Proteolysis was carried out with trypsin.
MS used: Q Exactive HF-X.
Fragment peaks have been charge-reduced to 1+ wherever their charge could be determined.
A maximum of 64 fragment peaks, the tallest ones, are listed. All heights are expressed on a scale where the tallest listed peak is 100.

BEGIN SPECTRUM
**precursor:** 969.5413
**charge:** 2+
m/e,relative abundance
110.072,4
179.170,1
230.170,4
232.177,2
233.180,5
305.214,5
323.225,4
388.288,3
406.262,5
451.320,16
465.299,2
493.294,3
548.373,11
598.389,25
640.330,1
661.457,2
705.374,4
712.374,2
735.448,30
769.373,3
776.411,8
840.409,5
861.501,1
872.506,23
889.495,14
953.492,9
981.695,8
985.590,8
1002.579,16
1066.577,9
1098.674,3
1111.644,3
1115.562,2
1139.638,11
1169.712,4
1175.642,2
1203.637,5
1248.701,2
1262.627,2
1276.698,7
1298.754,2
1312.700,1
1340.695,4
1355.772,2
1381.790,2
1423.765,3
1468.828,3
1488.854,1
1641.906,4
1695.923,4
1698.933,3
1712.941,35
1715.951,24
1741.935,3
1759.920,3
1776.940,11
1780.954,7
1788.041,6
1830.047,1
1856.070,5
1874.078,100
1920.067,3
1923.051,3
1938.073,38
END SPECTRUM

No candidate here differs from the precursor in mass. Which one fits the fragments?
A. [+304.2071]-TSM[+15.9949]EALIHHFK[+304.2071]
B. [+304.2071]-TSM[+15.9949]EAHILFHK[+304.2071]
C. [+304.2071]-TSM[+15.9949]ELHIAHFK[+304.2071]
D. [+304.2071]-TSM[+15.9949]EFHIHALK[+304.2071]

A
The b and y ion matches total 17 for A, 11 for B, 11 for C and 7 for D.

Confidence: 99%
Peak assignments:
* 110.07 = imm H
* 305.21 = whole tag
* 406.26 = b1
* 451.32 = y1
* 465.30 = a2
* 493.29 = b2
* 598.39 = y2
* 640.33 = b3
* 705.37 = b4-CH4SO
* 735.45 = y3
* 769.37 = b4
* 776.41 = b5-CH4SO
* 840.41 = b5
* 872.51 = y4
* 889.50 = b6-CH4SO
* 953.49 = b6
* 985.59 = y5
* 1002.58 = b7-CH4SO
* 1066.58 = b7
* 1098.67 = y6
* 1139.64 = b8-CH4SO
* 1169.71 = y7
* 1175.64 = a8
* 1203.64 = b8
* 1276.70 = b9-CH4SO
* 1298.75 = y8
* 1312.70 = a9
* 1340.70 = b9
* 1381.79 = y9-CH4SO
* 1423.77 = b10-CH4SO
* 1468.83 = y10-CH4SO
* 1938.07 = precursor